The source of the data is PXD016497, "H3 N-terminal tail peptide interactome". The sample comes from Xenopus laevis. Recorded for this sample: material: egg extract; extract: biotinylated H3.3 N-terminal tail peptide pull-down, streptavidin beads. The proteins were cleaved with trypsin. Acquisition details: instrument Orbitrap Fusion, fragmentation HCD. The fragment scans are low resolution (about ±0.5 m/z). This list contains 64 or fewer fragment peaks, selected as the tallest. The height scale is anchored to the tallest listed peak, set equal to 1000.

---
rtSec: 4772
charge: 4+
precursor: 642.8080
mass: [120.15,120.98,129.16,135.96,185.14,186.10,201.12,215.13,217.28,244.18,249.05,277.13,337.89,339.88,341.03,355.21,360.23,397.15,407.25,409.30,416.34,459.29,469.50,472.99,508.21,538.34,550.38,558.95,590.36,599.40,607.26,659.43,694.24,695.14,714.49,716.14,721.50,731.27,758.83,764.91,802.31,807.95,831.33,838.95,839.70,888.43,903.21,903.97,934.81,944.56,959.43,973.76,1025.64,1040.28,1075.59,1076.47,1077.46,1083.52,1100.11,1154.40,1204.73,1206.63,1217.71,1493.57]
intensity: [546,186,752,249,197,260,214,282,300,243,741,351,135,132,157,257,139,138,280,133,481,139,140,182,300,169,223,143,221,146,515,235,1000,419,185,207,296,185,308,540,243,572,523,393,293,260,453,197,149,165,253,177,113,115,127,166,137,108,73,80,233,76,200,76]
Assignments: 508.21 y4; 607.26 y5; 694.24 y6; 831.33 y7; 416.34 y7++; 944.56 y8; 1075.59 y9; 538.34 y9++; 659.43 y11++; 838.95 y14++; 903.21 y15++; 959.43 y16++; 764.91 y19+++; 807.95 y20+++; 277.13 b2; 1493.57 b12; 249.05 a2; 120.15 immonium F; 695.14 y6 isotope
Candidate sequences:
#1 FEENMIKDEDIEMLHSVVSFR (prob. 0.99)
Modifications: none
Theoretical neutral mass: 2567.2036 Da
Error: -0.3 ppm
Share of listed intensity explained: 46%
Bonds covered: 12 of 20
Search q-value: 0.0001
Protein: Sulfotransferase (MGC85017, Q5EAW0)
Residues: 4-24
Organism: Xenopus laevis
Neutral mass: 2567.203 Da